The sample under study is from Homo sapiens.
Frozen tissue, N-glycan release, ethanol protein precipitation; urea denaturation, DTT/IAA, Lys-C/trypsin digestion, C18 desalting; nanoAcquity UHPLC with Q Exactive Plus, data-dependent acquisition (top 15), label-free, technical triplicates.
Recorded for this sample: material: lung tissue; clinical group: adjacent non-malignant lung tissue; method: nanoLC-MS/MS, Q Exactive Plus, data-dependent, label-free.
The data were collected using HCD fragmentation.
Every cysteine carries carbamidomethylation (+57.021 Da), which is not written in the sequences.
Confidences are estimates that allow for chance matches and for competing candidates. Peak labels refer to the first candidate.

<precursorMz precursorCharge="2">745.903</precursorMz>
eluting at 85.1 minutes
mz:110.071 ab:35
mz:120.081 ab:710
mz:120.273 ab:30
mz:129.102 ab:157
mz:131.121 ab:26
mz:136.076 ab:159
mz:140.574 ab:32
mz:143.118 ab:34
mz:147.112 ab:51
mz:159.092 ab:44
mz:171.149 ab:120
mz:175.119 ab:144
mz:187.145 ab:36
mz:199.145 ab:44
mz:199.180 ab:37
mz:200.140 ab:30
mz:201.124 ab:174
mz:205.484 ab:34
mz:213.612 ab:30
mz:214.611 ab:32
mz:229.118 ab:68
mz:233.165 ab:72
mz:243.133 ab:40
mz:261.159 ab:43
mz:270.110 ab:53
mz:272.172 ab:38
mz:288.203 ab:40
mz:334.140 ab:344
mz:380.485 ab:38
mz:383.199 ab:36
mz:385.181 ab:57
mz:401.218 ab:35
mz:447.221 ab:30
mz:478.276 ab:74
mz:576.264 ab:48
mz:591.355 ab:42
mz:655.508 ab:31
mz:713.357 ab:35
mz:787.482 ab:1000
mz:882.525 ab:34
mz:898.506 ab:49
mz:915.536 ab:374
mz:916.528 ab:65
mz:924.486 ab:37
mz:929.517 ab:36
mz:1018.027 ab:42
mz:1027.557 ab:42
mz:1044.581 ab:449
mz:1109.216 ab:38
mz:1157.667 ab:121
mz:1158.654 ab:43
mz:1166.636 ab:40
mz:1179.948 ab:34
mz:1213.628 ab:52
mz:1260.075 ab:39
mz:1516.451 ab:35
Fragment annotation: 175.119 y_1 +R; 478.276 y_4 +GFV; 591.355 y_5 +L; 787.482 y_7 +PV; 915.536 y_8 +Q; 1044.581 y_9 +E; 1157.667 y_10 +L; 334.140 b_3 +ADF; 447.221 b_4 +L; 576.264 b_5 +E; 898.506 y_8-NH3; 1027.557 y_9-NH3; 233.165 internal-FL-CO; 243.133 internal-LE; 261.159 internal-FL; 120.081 imm F
Matches:
1. ADFLEQPVLGFVR, probability 90%
2. [Acetyl]-QYLEQEEKLIR, probability 5%
PTMs: none | Chemical formula: C70H107N17O19 | Theoretical neutral mass: 1489.7929 Da | Precursor neutral mass: 1489.791 Da | Residues the ladder does not order: A1-F3, P7-V8, G10-V12